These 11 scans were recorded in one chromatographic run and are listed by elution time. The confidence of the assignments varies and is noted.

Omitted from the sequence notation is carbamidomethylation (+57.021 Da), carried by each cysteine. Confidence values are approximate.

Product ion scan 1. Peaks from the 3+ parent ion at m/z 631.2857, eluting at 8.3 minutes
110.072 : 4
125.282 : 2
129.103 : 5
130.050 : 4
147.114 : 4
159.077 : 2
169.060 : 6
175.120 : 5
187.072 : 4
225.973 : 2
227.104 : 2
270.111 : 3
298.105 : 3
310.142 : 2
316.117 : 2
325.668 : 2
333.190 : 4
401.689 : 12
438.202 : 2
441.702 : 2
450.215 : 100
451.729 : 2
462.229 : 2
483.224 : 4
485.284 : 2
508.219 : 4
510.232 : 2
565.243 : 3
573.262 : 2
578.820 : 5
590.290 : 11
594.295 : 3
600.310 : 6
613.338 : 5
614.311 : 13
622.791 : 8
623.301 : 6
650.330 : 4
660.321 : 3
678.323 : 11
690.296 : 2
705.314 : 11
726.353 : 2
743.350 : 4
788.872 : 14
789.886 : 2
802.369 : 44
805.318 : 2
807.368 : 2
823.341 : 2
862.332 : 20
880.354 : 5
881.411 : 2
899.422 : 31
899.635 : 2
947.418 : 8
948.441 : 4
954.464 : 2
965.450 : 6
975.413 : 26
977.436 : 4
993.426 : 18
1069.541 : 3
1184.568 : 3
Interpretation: EGEPASHN[Deamidated]GLPPDQESAR (very high)
Modified residues: deamidation on N8; Precursor mass error: +0.5 ppm; Precursor neutral mass: 1890.835 Da
Peak identities:
110.072	H immonium
159.077	a2
169.060	b2-18
175.120	y1
187.072	b2
227.104	int EP
298.105	b3-18
310.142	int PPD
316.117	b3
333.190	y3
401.689	y7^2
438.202	int PPDQ
441.702	y8-17^2
450.215	y8^2
462.229	y4
508.219	int PASHN[Deamidated]
573.262	y5-17
590.290	y5
690.296	b7-18
705.314	y6
788.872	y15^2
802.369	y7
805.318	b8-18
862.332	b9-18
880.354	b9
881.411	y8-18
899.422	y8
975.413	b10-18
993.426	b10
1069.541	y10
1184.568	y11

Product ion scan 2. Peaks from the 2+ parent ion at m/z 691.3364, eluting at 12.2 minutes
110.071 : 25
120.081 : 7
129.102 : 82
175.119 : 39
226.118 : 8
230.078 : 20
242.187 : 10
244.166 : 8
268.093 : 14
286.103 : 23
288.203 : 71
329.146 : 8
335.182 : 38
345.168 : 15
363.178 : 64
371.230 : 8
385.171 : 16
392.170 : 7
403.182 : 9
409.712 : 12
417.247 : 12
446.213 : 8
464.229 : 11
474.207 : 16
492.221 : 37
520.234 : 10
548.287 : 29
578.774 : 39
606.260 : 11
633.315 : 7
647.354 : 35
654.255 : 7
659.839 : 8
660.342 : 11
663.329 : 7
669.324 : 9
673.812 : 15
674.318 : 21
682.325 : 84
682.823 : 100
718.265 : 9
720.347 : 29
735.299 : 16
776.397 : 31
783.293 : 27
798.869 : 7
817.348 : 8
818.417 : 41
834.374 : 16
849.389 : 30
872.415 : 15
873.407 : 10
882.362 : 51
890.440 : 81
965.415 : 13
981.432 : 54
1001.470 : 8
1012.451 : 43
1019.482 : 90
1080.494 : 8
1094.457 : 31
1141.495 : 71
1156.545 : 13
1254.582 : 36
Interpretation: KN[Ammonia-loss]HENEVMELR (low)
Precursor neutral mass: 1380.658 Da
Peak identities:
110.071	H immonium
175.119	y1
226.118	b2
288.203	y2
335.182	a3
345.168	b3-18
363.178	b3
417.247	y3
474.207	b4-18
492.221	b4
548.287	y4
578.774	y9^2
606.260	b5
647.354	y5
682.325	p-18^2
682.823	p-17^2
735.299	b6
776.397	y6
817.348	b7-17
834.374	b7
873.407	y7-17
890.440	y7
965.415	b8
1001.470	y8-18
1019.482	y8
1094.457	b9
1156.545	y9

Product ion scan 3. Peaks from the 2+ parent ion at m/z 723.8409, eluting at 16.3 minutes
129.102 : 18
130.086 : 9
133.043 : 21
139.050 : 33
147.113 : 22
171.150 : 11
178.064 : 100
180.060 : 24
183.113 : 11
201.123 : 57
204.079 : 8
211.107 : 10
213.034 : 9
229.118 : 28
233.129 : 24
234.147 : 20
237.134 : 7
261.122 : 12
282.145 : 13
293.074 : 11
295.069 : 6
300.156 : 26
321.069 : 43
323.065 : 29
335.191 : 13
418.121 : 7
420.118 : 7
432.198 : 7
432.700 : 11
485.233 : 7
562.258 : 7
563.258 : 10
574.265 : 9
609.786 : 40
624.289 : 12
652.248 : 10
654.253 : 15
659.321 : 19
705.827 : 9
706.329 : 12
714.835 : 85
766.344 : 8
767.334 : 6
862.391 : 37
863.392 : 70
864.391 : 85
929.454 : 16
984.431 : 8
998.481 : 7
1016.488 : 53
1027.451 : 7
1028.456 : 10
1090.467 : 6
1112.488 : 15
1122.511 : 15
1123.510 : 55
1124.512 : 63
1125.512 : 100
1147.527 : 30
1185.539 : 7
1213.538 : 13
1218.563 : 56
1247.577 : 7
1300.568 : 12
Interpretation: EVAMSTETIQTSK, carrying a sodium ion in place of a proton (+21.982 Da) at an undetermined site (high)
Precursor neutral mass: 1445.667 Da
Peak identities:
129.102	y1-18
130.086	y1-17
147.113	y1
201.123	a2
211.107	b2-18
229.118	b2
234.147	y2
282.145	b3-18
300.156	b3
335.191	y3
574.265	y10^2
609.786	y11^2
659.321	y12^2
714.835	p-18^2
929.454	y8
984.431	b9
998.481	y9-18
1016.488	y9
1112.488	b10
1147.527	y10
1185.539	a11
1213.538	b11
1218.563	y11
1300.568	b12

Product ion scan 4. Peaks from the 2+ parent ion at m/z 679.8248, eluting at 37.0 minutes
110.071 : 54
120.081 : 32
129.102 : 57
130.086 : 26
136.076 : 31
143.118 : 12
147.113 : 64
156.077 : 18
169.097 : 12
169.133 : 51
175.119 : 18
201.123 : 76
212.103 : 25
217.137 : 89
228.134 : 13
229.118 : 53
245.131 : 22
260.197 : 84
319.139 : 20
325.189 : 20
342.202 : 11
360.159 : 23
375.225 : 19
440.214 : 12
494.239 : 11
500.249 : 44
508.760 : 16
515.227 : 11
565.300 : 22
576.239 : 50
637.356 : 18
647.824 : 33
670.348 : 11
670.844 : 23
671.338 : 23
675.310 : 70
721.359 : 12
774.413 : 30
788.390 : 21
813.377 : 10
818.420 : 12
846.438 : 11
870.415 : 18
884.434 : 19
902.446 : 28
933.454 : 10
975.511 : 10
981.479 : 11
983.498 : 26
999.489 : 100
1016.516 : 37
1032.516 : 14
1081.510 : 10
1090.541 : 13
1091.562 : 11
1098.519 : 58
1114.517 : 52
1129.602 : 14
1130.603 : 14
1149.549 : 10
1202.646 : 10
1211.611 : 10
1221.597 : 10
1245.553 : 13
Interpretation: IMDPNIVGAEHY (very high)
Modified residues: none; Precursor mass error: +1.0 ppm; Precursor neutral mass: 1357.635 Da; Peptide ends: one end was not made by the enzyme
Peak identities:
110.071	H immonium
136.076	Y immonium
217.137	a2
228.134	int VGA
245.131	b2
319.139	y2
325.189	int PNI
360.159	b3
440.214	int DPNI
500.249	y9^2
576.239	y5
675.310	y6
788.390	y7
884.434	y8-18
902.446	y8
981.479	y9-18
999.489	y9
1114.517	y10
1245.553	y11

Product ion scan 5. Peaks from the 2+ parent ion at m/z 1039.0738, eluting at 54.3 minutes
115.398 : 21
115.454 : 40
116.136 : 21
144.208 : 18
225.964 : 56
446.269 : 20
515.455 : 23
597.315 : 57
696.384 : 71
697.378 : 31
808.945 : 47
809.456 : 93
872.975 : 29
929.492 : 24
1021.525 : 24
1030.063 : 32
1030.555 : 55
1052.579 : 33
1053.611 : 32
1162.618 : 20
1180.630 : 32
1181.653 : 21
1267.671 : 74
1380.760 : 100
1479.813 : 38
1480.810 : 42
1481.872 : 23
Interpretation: AFLQHVLSQHQDLLSAIR via the M+1 peak (high)
Modified residues: none; Precursor neutral mass: 2076.133 Da (M+1 peak)
Peak identities:
446.269	y4
597.315	b5
696.384	b6
808.945	y14^2
809.456	b7
872.975	y15^2
1030.063	p-17^2
1052.579	y9
1162.618	y10-18
1180.630	y10
1267.671	y11
1380.760	y12
1479.813	y13
1480.810	y13 iso1

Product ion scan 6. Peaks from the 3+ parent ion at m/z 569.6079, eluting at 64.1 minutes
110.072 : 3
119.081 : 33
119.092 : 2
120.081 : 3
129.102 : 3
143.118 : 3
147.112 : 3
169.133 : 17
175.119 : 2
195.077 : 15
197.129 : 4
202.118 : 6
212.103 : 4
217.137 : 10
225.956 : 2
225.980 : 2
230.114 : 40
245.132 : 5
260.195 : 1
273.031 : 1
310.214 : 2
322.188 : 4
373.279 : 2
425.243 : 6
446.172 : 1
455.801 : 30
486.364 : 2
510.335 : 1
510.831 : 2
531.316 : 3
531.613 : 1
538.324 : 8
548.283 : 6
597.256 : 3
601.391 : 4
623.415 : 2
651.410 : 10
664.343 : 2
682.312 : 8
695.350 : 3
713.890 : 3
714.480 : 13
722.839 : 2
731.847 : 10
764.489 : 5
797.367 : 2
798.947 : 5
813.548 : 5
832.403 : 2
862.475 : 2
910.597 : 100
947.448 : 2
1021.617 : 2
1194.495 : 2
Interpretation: LMVGIDMDHFPEFR (very high)
Modified residues: none; Precursor mass error: +3.6 ppm; Precursor neutral mass: 1705.802 Da; Peptide ends: one end was not made by the enzyme
Peak identities:
110.072	H immonium
120.081	F immonium
175.119	y1
217.137	a2
245.132	b2
322.188	y2
548.283	y4
597.256	y9^2
682.312	y11^2
695.350	y5
722.839	y12-18^2
731.847	y12^2
797.367	y13^2
832.403	y6
947.448	y7

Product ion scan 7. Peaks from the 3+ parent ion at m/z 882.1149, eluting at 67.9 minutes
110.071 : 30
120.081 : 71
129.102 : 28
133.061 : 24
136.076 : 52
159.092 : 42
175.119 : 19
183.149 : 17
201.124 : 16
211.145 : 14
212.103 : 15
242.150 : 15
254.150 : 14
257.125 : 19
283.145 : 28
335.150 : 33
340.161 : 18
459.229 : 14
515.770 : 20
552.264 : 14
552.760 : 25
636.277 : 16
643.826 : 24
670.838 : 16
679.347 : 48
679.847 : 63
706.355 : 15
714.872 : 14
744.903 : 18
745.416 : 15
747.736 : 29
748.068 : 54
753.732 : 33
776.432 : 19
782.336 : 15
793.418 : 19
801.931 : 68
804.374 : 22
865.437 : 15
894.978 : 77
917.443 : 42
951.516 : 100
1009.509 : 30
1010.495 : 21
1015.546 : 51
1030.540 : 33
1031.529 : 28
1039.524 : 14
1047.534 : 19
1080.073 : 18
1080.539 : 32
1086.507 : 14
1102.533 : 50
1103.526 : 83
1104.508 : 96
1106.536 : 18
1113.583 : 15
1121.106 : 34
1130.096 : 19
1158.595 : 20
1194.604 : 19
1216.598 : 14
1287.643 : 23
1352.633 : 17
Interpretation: HNAPDTPALLQQAALPLLTNDN[Deamidated]CR (low) / HNAPDTPALLQQAALPLLTN[Deamidated]DNCR (very low)
Precursor neutral mass: 2643.323 Da
Peak identities under the best match:
110.071	H immonium
175.119	y1
335.150	y2
459.229	b9^2
515.770	b10^2
552.264	y9^2
636.277	b6
643.826	b12^2
670.838	b13-17^2
679.347	b13^2
679.847	y12^2
706.355	b14-17^2
714.872	b14^2
804.374	b8
917.443	b9
1030.540	b10
1086.507	y9-17
1103.526	y9
1158.595	b11
1216.598	y10
1287.643	y11

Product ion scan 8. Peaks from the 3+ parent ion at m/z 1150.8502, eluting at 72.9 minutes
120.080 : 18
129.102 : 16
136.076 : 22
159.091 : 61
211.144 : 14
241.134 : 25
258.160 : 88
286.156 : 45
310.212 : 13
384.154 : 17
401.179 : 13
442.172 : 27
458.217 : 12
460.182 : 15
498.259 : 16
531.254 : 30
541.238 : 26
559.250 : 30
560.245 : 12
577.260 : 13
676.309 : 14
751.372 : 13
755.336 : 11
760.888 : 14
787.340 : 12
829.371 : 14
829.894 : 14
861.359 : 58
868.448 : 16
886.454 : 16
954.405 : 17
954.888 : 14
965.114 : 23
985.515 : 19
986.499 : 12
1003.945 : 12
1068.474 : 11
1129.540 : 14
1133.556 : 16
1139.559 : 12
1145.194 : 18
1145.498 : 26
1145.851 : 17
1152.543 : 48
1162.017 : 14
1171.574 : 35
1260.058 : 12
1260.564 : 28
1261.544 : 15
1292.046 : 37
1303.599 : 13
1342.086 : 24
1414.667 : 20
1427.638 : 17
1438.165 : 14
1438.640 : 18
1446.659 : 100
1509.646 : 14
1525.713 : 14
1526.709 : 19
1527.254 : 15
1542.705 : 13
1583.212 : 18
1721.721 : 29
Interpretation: WVDGTPLVGGFWEVGEPN[Deamidated]NHINEDCGYM[Oxidation]IK (high)
Modified residues: deamidation on N18 and oxidation on M28; Precursor mass error: -1.3 ppm; Precursor neutral mass: 3449.529 Da
Peak identities:
120.080	F immonium
129.102	y1-18
136.076	Y immonium
159.091	W immonium
211.144	int PL
258.160	a2
286.156	b2
310.212	int PLV
401.179	b3
531.254	a5
541.238	b5-18
559.250	b5
751.372	b7-18
755.336	y12^2
787.340	y6
829.371	y14-64^2
861.359	y14^2
868.448	b8
954.405	y16^2
1003.945	y17^2
1068.474	y18^2
1145.194	p-17^3
1260.058	y22-64^2
1260.564	y22-64^2 iso1
1292.046	y22^2
1438.165	y25-17^2
1446.659	y25^2
1509.646	y12
1525.713	y27^2
1583.212	y28^2
1721.721	y14

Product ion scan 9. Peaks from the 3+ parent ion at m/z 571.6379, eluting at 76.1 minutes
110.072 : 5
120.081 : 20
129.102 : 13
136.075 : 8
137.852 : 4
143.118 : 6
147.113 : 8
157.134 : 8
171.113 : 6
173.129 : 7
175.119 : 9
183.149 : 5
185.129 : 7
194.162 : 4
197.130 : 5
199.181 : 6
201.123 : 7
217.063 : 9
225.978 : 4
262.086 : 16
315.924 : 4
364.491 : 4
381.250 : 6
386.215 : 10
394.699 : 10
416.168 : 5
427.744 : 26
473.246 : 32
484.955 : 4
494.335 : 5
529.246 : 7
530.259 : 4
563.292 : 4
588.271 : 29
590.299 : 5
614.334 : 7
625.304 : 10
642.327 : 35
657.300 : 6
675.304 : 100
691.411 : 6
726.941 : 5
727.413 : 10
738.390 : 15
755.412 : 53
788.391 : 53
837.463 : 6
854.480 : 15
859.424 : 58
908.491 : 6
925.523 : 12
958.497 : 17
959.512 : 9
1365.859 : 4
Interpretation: M[Oxidation]NPLGLIVALSDSGT[Dehydrated]AR (moderate) / M[Oxidation]NPLGLIVALSDS[Dehydrated]GTAR (very low)
Precursor neutral mass: 1711.892 Da
Peak identities under the best match:
143.118	int LG-28
157.134	int AL-28
171.113	int LG
173.129	int LS-28
175.119	y1
185.129	int AL
201.123	int LS
262.086	b2
381.250	int PLGL
386.215	y4
394.699	y8^2
473.246	y5
494.335	int PLGLI
529.246	b5
588.271	y6
614.334	a6
625.304	b6-17
642.327	b6
657.300	y7-18
675.304	y7
691.411	b7-64
727.413	a7
738.390	b7-17
755.412	b7
788.391	y8
837.463	b8-17
854.480	b8
859.424	y9
908.491	b9-17
925.523	b9
958.497	y10

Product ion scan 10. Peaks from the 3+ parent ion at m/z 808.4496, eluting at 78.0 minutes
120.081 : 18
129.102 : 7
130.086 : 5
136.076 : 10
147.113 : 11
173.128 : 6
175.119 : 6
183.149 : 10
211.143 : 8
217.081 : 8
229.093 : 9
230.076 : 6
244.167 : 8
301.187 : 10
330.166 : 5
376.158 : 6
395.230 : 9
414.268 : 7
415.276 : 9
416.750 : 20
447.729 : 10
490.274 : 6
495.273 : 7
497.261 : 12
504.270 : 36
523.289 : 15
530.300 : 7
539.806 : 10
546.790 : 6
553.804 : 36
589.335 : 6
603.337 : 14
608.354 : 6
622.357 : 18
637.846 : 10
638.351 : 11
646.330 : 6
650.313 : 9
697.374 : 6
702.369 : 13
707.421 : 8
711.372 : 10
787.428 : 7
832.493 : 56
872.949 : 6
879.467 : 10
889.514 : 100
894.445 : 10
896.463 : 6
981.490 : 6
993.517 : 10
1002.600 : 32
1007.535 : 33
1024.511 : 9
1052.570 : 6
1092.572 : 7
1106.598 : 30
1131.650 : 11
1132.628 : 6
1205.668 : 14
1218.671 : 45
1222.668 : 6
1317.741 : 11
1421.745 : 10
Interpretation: IPFIHVGN[Deamidated]QVVSELGPIVQFTK (high)
Modified residues: deamidation on N8; Precursor mass error: +0.4 ppm; Precursor neutral mass: 2422.327 Da
Peak identities:
120.081	F immonium
129.102	y1-18
130.086	y1-17
147.113	y1
183.149	a2
211.143	b2
217.081	int SE
330.166	int SEL
395.230	y3
416.750	y7^2
495.273	int PFIH
504.270	b9^2
523.289	y4
553.804	b10^2
603.337	b11^2
608.354	b5
622.357	y5
637.846	b12-18^2
638.351	b12-18^2 iso1
702.369	b13-18^2
707.421	b6
711.372	b13^2
787.428	b15-18^2
832.493	y7
879.467	b8
889.514	y8
1002.600	y9
1007.535	b9
1106.598	b10
1131.650	y10
1205.668	b11
1218.671	y11
1317.741	y12
1421.745	b13

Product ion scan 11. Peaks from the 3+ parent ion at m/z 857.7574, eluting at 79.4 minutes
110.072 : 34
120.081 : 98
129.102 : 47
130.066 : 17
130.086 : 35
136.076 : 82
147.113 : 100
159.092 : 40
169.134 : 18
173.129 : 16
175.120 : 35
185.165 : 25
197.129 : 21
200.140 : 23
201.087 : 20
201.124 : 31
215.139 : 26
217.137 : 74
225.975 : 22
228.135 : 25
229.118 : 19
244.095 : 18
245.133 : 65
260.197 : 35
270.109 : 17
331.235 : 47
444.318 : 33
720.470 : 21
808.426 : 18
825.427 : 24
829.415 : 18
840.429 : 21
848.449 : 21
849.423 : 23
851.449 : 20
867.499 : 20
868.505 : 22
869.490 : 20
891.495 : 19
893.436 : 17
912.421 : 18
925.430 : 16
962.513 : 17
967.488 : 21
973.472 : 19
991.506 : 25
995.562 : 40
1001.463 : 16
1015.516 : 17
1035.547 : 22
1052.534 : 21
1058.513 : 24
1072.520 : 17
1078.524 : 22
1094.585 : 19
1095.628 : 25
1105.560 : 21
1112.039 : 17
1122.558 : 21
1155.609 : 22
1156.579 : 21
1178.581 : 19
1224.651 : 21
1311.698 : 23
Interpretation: MILDGPDSTQAESEVQ[Deamidated]M[Oxidation]YLLALK via the M+2 peak (low) / MILDGPDSTQAESEVQM[Oxidation]YLLALK via the M+3 peak (very low) / MILDGPDSTQ[Deamidated]AESEVQM[Oxidation]YLLALK via the M+2 peak (very low)
Precursor neutral mass: 2570.250 Da (M+2 peak)
Peak identities under the best match:
129.102	y1-18
130.086	y1-17
136.076	Y immonium
147.113	y1
217.137	a2
245.133	b2
260.197	y2
270.109	int DGP
331.235	y3
444.318	y4
720.470	y6
867.499	y7
868.505	y7 iso1
912.421	b9-18
1095.628	y9
1224.651	y10
1311.698	y11

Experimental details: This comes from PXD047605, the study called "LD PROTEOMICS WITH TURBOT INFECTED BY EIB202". The sample was taken from Scophthalmus maximus. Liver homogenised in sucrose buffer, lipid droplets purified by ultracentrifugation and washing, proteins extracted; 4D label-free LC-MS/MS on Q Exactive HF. The sample: material: liver lipid droplets; time: 48 hours post-injection; treatment: PBS injection (control). The sample was digested using trypsin. MS instrument: Q Exactive HF | fragmentation: HCD.